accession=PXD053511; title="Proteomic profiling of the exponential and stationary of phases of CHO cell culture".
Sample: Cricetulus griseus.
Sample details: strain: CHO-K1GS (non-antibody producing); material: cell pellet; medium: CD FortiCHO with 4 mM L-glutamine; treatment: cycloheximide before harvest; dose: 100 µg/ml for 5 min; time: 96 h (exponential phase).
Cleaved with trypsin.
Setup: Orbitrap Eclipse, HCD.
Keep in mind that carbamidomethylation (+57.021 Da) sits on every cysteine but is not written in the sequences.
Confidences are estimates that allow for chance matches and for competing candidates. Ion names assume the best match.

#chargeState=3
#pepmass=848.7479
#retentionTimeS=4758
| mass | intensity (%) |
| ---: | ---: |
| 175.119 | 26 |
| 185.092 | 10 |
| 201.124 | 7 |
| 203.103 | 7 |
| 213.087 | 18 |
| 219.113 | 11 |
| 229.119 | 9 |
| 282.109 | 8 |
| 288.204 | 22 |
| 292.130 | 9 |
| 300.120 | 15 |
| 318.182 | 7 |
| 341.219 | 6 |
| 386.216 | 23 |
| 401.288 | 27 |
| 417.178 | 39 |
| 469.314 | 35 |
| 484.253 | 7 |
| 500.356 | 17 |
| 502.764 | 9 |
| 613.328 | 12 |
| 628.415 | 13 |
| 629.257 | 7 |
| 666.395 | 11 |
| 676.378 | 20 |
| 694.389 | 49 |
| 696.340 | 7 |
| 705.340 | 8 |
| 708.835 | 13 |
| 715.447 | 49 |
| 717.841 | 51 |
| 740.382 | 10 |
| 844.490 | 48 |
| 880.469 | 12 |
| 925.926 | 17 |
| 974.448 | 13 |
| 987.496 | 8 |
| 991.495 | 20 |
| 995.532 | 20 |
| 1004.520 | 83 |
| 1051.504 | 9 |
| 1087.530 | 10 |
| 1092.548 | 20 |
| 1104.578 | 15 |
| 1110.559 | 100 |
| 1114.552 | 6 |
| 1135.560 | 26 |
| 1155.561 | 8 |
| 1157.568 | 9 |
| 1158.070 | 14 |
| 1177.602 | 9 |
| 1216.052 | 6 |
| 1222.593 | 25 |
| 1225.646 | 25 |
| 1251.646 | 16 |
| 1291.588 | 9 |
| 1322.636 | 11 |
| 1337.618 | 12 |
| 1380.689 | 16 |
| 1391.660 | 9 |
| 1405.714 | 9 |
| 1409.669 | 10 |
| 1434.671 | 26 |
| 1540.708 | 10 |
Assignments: 175.12 -> y1; 203.10 -> a2; 213.09 -> b2-H2O; 282.11 -> int(PDS-H2O); 288.20 -> y2; 300.12 -> int(PDS); 341.22 -> int(QVI); 401.29 -> y3; 417.18 -> int(PGFD); 484.25 -> b4; 500.36 -> y4; 502.76 -> y8++; 628.42 -> y5; 629.26 -> int(PGFDPD); 666.40 -> a6; 676.38 -> b6-H2O; 694.39 -> b6; 696.34 -> b13-H2O++; 705.34 -> b13++; 708.84 -> y12-H2O++; 715.45 -> y6; 717.84 -> y12++; 844.49 -> y7; 925.93 -> y16++; 987.50 -> y8-NH3; 995.53 -> b9; 1004.52 -> y8; 1092.55 -> b10-H2O; 1110.56 -> b10; 1135.56 -> y9; 1157.57 -> y20++; 1158.07 -> y20++ M+1; 1222.59 -> y10; 1322.64 -> b12; 1337.62 -> y11; 1391.66 -> b13-H2O; 1409.67 -> b13; 1434.67 -> y12; 1540.71 -> b14
Proposed peptide: ETPRPIPGFDPDSMCESQVIIR
Confidence: 99%
Runners-up: nothing close
Elemental formula: C109H174N30O36S2
Share of listed intensity explained: 73%
Backbone bonds with an ion: 16 of 21
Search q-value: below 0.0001
Precursor neutral mass: 2543.222 Da
Probable co-eluting peptide: AFVEFLTDEIKEEK, charge 2, m/z 849.44; its peaks: 219.11 -> b2; 318.18 -> b3; 991.50 -> y8; 1104.58 -> y9; 1251.65 -> y10; 1380.69 -> y11